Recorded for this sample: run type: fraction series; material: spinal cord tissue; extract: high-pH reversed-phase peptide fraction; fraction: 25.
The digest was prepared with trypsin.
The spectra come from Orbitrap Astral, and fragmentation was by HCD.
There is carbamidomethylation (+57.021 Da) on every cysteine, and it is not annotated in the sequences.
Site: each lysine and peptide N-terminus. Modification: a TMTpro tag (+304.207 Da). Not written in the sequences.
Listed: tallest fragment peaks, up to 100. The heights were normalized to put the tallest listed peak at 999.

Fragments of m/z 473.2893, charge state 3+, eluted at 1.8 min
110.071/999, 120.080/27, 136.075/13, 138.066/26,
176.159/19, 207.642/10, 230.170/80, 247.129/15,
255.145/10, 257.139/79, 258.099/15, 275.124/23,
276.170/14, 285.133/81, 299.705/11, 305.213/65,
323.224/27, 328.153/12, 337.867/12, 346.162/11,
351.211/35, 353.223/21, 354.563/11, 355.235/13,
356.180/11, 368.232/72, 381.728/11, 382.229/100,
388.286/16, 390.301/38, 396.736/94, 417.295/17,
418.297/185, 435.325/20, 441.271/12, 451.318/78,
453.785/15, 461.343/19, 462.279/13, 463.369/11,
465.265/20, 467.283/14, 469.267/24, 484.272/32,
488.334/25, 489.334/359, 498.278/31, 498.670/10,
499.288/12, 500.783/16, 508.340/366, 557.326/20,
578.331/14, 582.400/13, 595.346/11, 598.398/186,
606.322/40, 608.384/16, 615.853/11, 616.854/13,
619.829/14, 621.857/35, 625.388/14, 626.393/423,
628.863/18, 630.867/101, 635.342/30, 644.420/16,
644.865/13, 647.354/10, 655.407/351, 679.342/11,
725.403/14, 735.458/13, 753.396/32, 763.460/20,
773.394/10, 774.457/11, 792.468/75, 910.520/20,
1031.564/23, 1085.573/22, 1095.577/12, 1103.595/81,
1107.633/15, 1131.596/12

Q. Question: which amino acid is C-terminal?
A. K (lysine).

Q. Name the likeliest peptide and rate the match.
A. LAHHFGK (confidence 99%)

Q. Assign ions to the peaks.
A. H immonium = 110.07, F immonium = 120.08, internal-HH-CO = 247.13, internal-HF-CO = 257.14, internal-HH = 275.12, internal-HF = 285.13, intact tag = 305.21, internal-AHH = 346.16, b4^2 = 382.23, a1 = 390.30, y4^2 = 396.74, b1 = 418.30, y1 = 451.32, a2 = 461.34, y5^2 = 465.27, precursor-H2O^3 = 467.28, b6^2 = 484.27, b2 = 489.33, y6^2 = 500.78, y2 = 508.34, a3 = 598.40, b3-H2O = 608.38, b3 = 626.39, y3 = 655.41, y4-H2O = 774.46, y4 = 792.47, b5 = 910.52